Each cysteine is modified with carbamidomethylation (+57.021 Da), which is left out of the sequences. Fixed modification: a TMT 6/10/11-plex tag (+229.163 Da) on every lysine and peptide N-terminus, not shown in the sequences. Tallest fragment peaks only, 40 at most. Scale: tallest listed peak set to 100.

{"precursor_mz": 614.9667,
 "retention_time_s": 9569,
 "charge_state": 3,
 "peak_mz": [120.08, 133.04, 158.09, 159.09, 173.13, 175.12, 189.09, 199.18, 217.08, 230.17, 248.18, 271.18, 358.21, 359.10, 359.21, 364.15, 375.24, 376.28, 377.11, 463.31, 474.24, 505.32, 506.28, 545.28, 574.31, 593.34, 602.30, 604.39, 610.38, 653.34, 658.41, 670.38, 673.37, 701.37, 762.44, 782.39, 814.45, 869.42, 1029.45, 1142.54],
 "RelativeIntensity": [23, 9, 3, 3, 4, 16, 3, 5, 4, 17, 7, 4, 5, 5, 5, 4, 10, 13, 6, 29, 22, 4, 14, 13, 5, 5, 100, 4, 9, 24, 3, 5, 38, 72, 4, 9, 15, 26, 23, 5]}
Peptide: EDAGVICSEFMSLR 0.99
Modified residues: only the fixed ones
Molecular formula: C75[13C]4H128N19[15N]O26S2
Calculated mass: 1841.8855 Da
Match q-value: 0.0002
Protein's organism: Homo sapiens
Precursor neutral mass: 1841.878 Da
Order not shown by the fragments: S12-L13
Matched peaks:
120.08,immonium F
133.04,immonium C(cam)
158.09,y1-NH3
175.12,y1
189.09,int. SE-CO
217.08,int. SE
230.17,whole tag
271.18,y2-NH3
358.21,y3-NH3
359.10,int. CSE-H2O
359.21,b1
364.15,int. SEF
375.24,y3
377.11,int. CSE
474.24,b2
506.28,y4
545.28,b3
574.31,a4
602.30,b4
653.34,y5
673.37,a5
701.37,b5
782.39,y6
814.45,b6
869.42,y7
1029.45,y8
1142.54,y9

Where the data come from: Biological source: Homo sapiens. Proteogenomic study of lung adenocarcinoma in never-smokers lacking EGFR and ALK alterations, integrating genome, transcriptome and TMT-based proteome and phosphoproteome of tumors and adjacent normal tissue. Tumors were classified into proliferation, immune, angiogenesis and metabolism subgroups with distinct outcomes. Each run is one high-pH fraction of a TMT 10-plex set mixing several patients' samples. Peptides were generated by digestion with trypsin. Tandem mass spectra were obtained on Q Exactive by means of HCD fragmentation.